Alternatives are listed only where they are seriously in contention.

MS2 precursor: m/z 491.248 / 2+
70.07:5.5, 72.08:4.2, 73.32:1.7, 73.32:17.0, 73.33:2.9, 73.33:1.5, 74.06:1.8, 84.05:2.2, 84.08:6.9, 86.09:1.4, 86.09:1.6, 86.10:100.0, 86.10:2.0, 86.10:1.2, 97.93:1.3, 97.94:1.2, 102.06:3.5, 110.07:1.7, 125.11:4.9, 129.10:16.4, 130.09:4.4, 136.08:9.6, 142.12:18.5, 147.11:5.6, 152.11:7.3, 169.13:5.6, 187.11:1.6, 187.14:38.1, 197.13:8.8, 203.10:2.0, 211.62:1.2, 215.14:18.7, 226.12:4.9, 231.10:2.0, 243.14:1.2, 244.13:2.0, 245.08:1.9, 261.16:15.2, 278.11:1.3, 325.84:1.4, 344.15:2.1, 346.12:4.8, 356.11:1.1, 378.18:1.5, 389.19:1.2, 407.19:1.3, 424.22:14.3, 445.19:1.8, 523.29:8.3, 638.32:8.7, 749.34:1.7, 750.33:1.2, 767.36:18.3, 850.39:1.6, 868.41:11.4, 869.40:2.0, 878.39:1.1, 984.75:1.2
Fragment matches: 147.11 (y1 +K), 261.16 (y2 +N), 424.22 (y3 +Y), 523.29 (y4 +V), 638.32 (y5 +D), 767.36 (y6 +E), 868.41 (y7 +T), 215.14 (b2 +LT), 129.10 (y1-H2O), 130.09 (y1-NH3), 243.14 (y2-H2O), 244.13 (y2-NH3), 407.19 (y3-NH3), 749.34 (y6-H2O), 750.33 (y6-NH3), 850.39 (y7-H2O), 197.13 (b2-H2O), 187.14 (a2), 203.10 (int. TE-CO), 231.10 (int. TE), 245.08 (int. ED), 278.11 (int. YN), 344.15 (int. EDV), 346.12 (int. TED), 445.19 (int. TEDV), 72.08 (V immonium), 74.06 (T immonium), 84.05 (E-H2O immonium), 84.08 (K-NH3 immonium), 86.10 (L/I immonium), 102.06 (E immonium), 136.08 (Y immonium)
Call: LTEDVYNK
Probability: 99%
Mods: none
Molecular formula: C43H68N10O16
Intensity explained: 78%
Bonds covered: 7 of 7
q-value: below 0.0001
Protein: Uncharacterized protein (NEMVEDRAFT_v1g247512, A7SUN8)
Protein's organism: Nematostella vectensis
Observed mass: 980.481 Da
Residues the ladder does not order: none

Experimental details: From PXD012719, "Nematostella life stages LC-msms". Taxonomy: Nematostella vectensis. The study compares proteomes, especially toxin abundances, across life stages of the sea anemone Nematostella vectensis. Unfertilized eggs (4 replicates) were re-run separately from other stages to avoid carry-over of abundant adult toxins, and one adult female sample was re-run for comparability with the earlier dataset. Protease: trypsin. MS2 spectra: HCD, acquired on Q Exactive.